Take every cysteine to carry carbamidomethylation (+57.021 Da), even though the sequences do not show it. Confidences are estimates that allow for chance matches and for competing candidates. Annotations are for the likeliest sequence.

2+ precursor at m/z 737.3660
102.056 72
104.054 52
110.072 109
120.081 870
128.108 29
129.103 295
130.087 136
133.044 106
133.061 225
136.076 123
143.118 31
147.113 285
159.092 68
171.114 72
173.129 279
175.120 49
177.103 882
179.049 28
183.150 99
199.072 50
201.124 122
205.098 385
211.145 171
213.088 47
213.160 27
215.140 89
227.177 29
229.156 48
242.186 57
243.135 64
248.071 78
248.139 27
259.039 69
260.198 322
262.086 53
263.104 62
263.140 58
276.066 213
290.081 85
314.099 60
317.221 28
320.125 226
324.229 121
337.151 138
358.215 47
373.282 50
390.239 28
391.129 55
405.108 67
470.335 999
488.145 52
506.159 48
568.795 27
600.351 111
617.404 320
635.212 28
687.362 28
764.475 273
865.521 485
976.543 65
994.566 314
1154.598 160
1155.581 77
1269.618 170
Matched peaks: y1 +K 147.113 | y2 +L 260.198 | y3 +I 373.282 | y4 +P 470.335 | y5 +F 617.404 | y6 +F 764.475 | y7 +T 865.521 | y8 +E 994.566 | y9 +C 1154.598 | y10 +D 1269.618 | b2 +GF 205.098 | b3 +D 320.125 | y1-H2O 129.103 | y1-NH3 130.087 | y2-H2O 242.186 | y9-H2O^2 568.795 | a2 177.103 | PI-CO internal 183.150 | PI internal 211.145 | IL internal 227.177 | DC-CO internal 248.071 | CE-CO internal 262.086 | FD internal 263.104 | DC internal 276.066 | CE internal 290.081 | PIL internal 324.229 | FPI internal 358.215 | CET internal 391.129 | DCE internal 405.108 | DCET internal 506.159 | imm E 102.056 | imm F 120.081 | imm C(cam) 133.044
Peptide call: GFDCETFFPILK
Confidence: 99%
Other contenders: none found
PTMs: only the fixed ones
Molecular formula: C70H100N14O19S
Theoretical neutral mass: 1472.7010 Da
Error: +11.2 ppm
Cleavages seen: 10 of 11
Protein match: Uncharacterized protein (NEMVEDRAFT_v1g232537, A7S0N9)
Residues: 2-13
Species: Nematostella vectensis
Measured neutral mass: 1472.717 Da
Residues whose order the peaks leave open: G1-F2

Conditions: The specimen is from Nematostella vectensis. The sample: material: whole polyps (3 females pooled); strain: North Carolina population; treatment: control (20 °C, normal conditions). Digest: trypsin. These are HCD spectra acquired on Q Exactive.